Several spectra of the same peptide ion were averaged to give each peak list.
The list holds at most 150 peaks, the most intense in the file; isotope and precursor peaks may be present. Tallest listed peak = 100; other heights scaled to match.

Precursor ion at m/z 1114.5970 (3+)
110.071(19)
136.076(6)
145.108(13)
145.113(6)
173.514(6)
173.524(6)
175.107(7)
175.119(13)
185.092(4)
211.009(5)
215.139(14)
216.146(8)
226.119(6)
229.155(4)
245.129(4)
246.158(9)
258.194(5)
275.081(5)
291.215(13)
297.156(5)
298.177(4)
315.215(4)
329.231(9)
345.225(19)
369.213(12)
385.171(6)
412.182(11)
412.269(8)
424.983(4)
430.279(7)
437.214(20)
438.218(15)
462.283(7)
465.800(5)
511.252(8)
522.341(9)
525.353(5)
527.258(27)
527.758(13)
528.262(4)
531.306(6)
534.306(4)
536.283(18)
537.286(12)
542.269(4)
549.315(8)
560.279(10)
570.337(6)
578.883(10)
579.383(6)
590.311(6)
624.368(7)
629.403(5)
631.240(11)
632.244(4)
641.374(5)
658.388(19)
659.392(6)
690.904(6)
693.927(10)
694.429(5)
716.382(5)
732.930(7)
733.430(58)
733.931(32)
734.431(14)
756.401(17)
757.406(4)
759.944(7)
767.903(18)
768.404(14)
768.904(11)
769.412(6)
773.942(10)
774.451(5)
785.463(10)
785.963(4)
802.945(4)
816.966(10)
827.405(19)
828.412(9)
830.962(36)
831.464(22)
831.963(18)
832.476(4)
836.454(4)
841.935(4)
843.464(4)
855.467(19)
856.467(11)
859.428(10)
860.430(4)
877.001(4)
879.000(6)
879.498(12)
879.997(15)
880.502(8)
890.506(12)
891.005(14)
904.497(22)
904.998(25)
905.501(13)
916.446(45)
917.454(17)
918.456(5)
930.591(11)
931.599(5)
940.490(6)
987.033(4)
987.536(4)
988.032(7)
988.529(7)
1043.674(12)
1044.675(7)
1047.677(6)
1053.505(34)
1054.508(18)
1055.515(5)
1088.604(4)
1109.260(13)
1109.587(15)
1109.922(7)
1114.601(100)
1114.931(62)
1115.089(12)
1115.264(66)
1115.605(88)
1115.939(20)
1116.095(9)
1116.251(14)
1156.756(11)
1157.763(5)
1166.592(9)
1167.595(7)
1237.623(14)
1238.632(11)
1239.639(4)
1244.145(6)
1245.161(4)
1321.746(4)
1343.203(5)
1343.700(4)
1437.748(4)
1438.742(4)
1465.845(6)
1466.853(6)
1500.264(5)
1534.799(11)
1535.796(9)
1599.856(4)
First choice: [iTRAQ4plex]-AITLDK[iTRAQ4plex]LLTEC[Carbamidomethyl]NFPSIAIHGGLEQQER (secure, 99%)
Modified residues: an iTRAQ 4-plex tag on the N-terminus, an iTRAQ 4-plex tag on K6 and carbamidomethylation on C11 | Calculated mass: 3340.7693 Da | Explained intensity: 59% | Bond coverage: 20 of 26 | Residues whose order the peaks leave open: L4-D5, S15-I16, G21-E23, Q24-E26
Ion assignments: 110.071 = H immonium, 145.108 = intact tag, 175.119 = y_1, 185.092 = internal PS, 215.139 = internal IT, 216.146 = b_1, 245.129 = internal FP, 275.081 = internal C[Carbamidomethyl]N, 298.177 = internal PSI, 329.231 = b_2, 369.213 = internal PSIA, 412.269 = b_3-H2O, 430.279 = b_3, 465.800 = b_6(2+), 522.341 = b_7(2+), 525.353 = b_4-H2O, 527.258 = y_9(2+), 527.758 = y_9(2+) iso1, 528.262 = y_9(2+) iso2, 542.269 = y_4-H2O, 560.279 = y_4, 578.883 = b_8(2+), 579.383 = b_8(2+) iso1, 629.403 = b_9(2+), 658.388 = b_5, 659.392 = b_5 iso1, 693.927 = b_10(2+), 694.429 = b_10(2+) iso1, 767.903 = y_14(2+), 768.404 = y_14(2+) iso1, 768.904 = y_14(2+) iso2, 769.412 = y_14(2+) iso3, 773.942 = b_11(2+), 774.451 = b_11(2+) iso1, 830.962 = b_12(2+), 831.464 = b_12(2+) iso1, 831.963 = b_12(2+) iso2, 832.476 = b_12(2+) iso3, 859.428 = y_7, 860.430 = y_7 iso1, 904.497 = b_13(2+), 904.998 = b_13(2+) iso1, 905.501 = b_13(2+) iso2, 916.446 = y_8, 917.454 = y_8 iso1, 918.456 = y_8 iso2, 930.591 = b_6, 931.599 = b_6 iso1, 988.032 = b_15-NH3(2+), 988.529 = b_15-NH3(2+) iso1, 1043.674 = b_7, 1044.675 = b_7 iso1, 1053.505 = y_9, 1054.508 = y_9 iso1, 1055.515 = y_9 iso2, 1088.604 = b_17(2+), 1114.601 = p(3+), 1114.931 = p(3+) iso1, 1115.264 = p(3+) iso2, 1115.605 = p(3+) iso3, 1156.756 = b_8, 1157.763 = b_8 iso1, 1166.592 = y_10, 1167.595 = y_10 iso1, 1237.623 = y_11, 1238.632 = y_11 iso1, 1239.639 = y_11 iso2, 1437.748 = y_13, 1438.742 = y_13 iso1, 1534.799 = y_14, 1535.796 = y_14 iso1

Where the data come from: The sample analysed here came from Plasmodium falciparum. Which fragmentation method? HCD.